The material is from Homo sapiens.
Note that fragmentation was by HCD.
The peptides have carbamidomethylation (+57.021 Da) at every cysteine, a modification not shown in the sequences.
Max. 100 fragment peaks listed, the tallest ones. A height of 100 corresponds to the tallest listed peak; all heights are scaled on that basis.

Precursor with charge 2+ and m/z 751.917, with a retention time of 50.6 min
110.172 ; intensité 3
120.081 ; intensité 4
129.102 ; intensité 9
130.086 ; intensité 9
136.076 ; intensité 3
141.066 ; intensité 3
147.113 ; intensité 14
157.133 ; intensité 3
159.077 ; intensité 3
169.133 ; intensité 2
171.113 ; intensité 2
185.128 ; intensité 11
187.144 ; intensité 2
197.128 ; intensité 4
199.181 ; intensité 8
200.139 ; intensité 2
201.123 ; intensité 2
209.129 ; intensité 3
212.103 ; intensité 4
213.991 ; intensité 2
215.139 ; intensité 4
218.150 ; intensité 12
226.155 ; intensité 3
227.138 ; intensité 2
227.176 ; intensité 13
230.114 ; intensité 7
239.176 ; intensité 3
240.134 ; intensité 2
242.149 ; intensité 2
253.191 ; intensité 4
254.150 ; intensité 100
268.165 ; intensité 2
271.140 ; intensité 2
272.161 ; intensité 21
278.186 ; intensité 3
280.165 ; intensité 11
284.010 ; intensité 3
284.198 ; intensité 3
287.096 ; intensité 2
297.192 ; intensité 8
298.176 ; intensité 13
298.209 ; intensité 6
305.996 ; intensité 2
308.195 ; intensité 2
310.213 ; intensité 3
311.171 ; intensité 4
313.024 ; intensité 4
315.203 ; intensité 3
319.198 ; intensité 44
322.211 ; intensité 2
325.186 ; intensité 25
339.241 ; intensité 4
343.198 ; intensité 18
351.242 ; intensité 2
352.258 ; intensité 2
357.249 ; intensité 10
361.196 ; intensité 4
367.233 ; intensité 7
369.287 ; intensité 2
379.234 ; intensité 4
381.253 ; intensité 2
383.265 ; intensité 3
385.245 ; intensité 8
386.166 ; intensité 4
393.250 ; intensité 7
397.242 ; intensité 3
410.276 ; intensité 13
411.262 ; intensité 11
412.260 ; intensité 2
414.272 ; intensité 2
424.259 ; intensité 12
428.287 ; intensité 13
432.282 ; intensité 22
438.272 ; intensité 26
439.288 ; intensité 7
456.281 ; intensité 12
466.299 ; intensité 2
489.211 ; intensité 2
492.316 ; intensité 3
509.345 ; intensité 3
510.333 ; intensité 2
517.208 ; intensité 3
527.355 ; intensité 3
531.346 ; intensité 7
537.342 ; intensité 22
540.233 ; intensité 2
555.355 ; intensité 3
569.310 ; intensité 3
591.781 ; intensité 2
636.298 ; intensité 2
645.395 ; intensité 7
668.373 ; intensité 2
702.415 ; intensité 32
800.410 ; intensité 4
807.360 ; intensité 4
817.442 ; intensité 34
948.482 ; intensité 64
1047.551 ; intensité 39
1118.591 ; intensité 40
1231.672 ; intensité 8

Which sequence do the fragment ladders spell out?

For precursor m/z 751.917 and charge 2+: neutral mass 1501.819 Da.

Reading from the C-terminal end, the y series starts at water plus a proton (19.018):
y1 147.113: +128.095 = K
y2 218.150: +71.037 = A
y3 319.198: +101.048 = T
y4 432.282: +113.084 = L/I
y5 531.346: +99.064 = V
y6 645.395: +114.049 = N
y7 702.415: +57.020 = G
y8 817.442: +115.027 = D
y9 948.482: +131.040 = M
y10 1047.551: +99.069 = V
y11 1118.591: +71.040 = A
y12 1231.672: +113.081 = L/I
Beyond the last y ion, up to the whole peptide (MH+): 271.15 = an unresolved gap

The b series goes from the N-terminus, and its starting value is a proton (1.007):
b2 159.077: +158.070 = a mass that would fit A + S, or G + T
b3 272.161: +113.084 = L/I
b4 385.245: +113.084 = L/I
b5 456.281: +71.036 = A
b6 555.355: +99.074 = V

Result: [158.070 Da]LLAVMDGNVLTAK, incomplete where a mass is shown. I and L are not distinguished.

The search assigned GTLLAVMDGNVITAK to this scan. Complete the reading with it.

The gap of 158.070 is GT, calculated 158.069.
The whole peptide comes to 1501.817 Da, against 1501.819 measured.

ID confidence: 99%
Fragment matches: 147.113 y1, 218.150 y2, 319.198 y3, 432.282 y4, 531.346 y5, 645.395 y6, 702.415 y7, 817.442 y8, 948.482 y9, 1047.551 y10, 1118.591 y11, 1231.672 y12, 159.077 b2, 272.161 b3, 385.245 b4, 456.281 b5, 555.355 b6, 129.102 y1-H2O, 130.086 y1-NH3, 200.139 y2-H2O, 201.123 y2-NH3, 414.272 y4-H2O, 343.198 y7-NH3++, 800.410 y8-NH3, 141.066 b2-H2O, 254.150 b3-H2O, 367.233 b4-H2O, 438.272 b5-H2O, 537.342 b6-H2O, 357.249 a4, 428.287 a5, 527.355 a6, 157.133 int. LA-CO, 171.113 int. AV, 185.128 int. LA, 187.144 int. TL-CO, 197.128 int. TL-H2O, 199.181 int. LL-CO, 215.139 int. TL, 227.176 int. LL, 271.140 int. GNV, 284.198 int. LAV, 287.096 int. DGN, 386.166 int. DGNV